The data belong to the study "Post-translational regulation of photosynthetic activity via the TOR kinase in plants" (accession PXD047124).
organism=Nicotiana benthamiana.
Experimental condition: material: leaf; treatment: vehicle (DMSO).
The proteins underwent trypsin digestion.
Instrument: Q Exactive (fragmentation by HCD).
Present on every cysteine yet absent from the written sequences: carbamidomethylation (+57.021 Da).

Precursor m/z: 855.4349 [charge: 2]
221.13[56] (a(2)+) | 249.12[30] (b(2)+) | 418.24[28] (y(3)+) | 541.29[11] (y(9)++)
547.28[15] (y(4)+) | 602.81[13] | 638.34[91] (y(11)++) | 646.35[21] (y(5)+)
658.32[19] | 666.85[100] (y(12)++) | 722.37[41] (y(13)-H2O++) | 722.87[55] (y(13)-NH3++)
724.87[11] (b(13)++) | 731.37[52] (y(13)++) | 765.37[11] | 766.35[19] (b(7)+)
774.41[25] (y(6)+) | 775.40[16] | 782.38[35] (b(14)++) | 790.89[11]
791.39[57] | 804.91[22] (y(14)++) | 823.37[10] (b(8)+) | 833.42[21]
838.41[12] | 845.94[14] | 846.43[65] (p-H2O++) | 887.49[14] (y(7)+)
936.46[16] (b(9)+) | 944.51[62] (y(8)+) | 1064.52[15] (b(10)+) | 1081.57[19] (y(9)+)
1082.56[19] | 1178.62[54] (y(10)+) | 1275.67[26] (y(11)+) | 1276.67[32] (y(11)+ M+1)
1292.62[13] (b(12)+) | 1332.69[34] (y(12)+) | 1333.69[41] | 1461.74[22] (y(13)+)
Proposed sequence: TFQ(deam)GPPHGIQVERDK (prob. 0.99)
PTMs: deamidation on Q3; Elemental formula: C75H116N22O24; Theoretical neutral mass: 1708.8533 Da; Mass error: +1.1 ppm; Matched intensity: 81%; Bonds covered: 14 of 14; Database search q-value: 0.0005; Precursor neutral mass: 1708.855 Da